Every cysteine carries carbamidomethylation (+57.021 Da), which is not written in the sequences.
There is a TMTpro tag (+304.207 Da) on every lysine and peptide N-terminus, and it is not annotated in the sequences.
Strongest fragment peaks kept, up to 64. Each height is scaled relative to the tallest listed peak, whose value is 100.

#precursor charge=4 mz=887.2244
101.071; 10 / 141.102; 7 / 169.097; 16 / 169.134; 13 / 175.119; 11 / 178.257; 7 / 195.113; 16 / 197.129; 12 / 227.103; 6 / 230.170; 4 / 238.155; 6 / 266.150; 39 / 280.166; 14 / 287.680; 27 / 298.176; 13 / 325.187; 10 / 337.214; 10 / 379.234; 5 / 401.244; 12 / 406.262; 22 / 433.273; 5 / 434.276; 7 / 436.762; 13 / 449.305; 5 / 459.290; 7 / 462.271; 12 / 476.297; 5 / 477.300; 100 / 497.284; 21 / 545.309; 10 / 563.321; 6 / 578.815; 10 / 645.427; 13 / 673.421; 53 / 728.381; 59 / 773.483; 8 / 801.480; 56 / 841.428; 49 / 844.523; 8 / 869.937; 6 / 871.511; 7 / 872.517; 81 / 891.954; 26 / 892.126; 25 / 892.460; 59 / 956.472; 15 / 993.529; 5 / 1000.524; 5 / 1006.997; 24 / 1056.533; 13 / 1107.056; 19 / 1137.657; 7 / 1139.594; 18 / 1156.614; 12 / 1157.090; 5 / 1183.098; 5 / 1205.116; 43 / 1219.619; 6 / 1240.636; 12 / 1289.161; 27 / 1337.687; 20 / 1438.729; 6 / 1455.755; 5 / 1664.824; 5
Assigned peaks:
y1 +R 175.119
y5 497.284
y11 1156.614
y11^2+ 578.815
y14 +PAM 1455.755
y14^2+ 728.381
y16^2+ +PE 841.428
y17^2+ +T 891.954
y18^2+ +E 956.472
y19^2+ +T 1006.997
y20^2+ +V 1056.533
y21^2+ +T 1107.056
y23^2+ +PV 1205.116
y24^2+ +A 1240.636
y25^2+ +P 1289.161
y26^2+ +P 1337.687
y26^3+ 892.126
b1 +T 406.262
b2 +A 477.300
b4 +PV 673.421
b5 +Q 801.480
b6 +A 872.517
b9 +PPA 1137.657
y11-NH3 1139.594
y14-NH3 1438.729
y16-NH3 1664.824
b2-H2O 459.290
a2 449.305
a4 645.427
a5 773.483
a6 844.523
internal AP-CO 141.102
internal AP 169.097
internal PV-CO 169.134
internal PP 195.113
internal PV 197.129
internal PE 227.103
internal APP 266.150
internal PVT-H2O 280.166
internal PVT 298.176
internal PVQ 325.187
internal PPAPV 462.271
internal PPAPVT 563.321
imm. Q 101.071
y26^3+ iso1 892.460
Assignment: TAPVQAPPAPVTVTETPEPAMPSGVYRPPGAR (prob. 0.99)
Modified residues: only the fixed ones; Explained intensity: 87%; Bonds covered: 18 of 31; Protein: Protein CDV3 (Cdv3, Q4VAA2); Location: 167-198; Protein's organism: Mus musculus; Observed mass: 3544.868 Da; Order taken from the database: P3-V4, P10-V11, P17-E18, P19-M21, P22-R27, P28-A31

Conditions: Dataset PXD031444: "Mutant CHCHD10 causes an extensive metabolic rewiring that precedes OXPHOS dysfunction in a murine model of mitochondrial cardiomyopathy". The sample comes from Mus musculus. The sample: material: heart. Digestion was done with trypsin. The peptide ions were fragmented by HCD; the mass spectrometer was Orbitrap Fusion Lumos.